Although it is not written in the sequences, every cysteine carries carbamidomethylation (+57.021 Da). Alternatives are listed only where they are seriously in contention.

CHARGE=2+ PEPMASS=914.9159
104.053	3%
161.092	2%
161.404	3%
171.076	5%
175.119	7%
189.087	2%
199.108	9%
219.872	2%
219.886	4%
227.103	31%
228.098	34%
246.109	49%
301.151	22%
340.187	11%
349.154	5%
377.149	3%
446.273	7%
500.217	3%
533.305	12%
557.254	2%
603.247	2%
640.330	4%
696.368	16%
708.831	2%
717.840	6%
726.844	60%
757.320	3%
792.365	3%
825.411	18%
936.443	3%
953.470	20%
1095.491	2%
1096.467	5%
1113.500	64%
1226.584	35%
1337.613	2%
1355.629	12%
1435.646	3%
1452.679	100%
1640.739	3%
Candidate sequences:
* TSGMPEICQEYSGTLR | 99%
Modified residues: only the fixed ones
Calculated monoisotopic mass: 1827.8131 Da
Matched intensity: 94%
Cleavages seen: 12 of 15
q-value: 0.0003
From protein: Desmoglein-1 (DSG1, Q02413)
Protein positions: 662-677
Precursor neutral mass: 1827.817 Da
Annotation: 104.053 M immonium | 161.092 a2 | 171.076 b2-H2O | 175.119 y1 | 189.087 b2 | 199.108 internal PE-CO | 227.103 internal PE | 228.098 b3-H2O | 246.109 b3 | 340.187 internal PEI | 349.154 a4 | 377.149 b4 | 446.273 y4 | 500.217 internal PEIC | 533.305 y5 | 557.254 y9²⁺ | 603.247 b6 | 696.368 y6 | 717.840 y12-H2O²⁺ | 726.844 y12²⁺ | 757.320 internal PEICQE | 792.365 y13²⁺ | 825.411 y7 | 936.443 y8-NH3 | 953.470 y8 | 1095.491 y9-H2O | 1096.467 y9-NH3 | 1113.500 y9 | 1226.584 y10 | 1337.613 y11-H2O | 1355.629 y11 | 1435.646 y12-NH3 | 1452.679 y12 | 1640.739 y14

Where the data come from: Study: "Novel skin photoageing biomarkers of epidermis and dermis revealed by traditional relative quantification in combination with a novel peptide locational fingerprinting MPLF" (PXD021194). This one is from Homo sapiens. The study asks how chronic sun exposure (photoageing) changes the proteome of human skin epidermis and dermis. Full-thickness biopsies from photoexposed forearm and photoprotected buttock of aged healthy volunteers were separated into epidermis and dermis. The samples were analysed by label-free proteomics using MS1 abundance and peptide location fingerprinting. The sample: material: skin epidermis. Enzyme used for proteolysis: trypsin. Instrument: Q Exactive; fragmentation: HCD.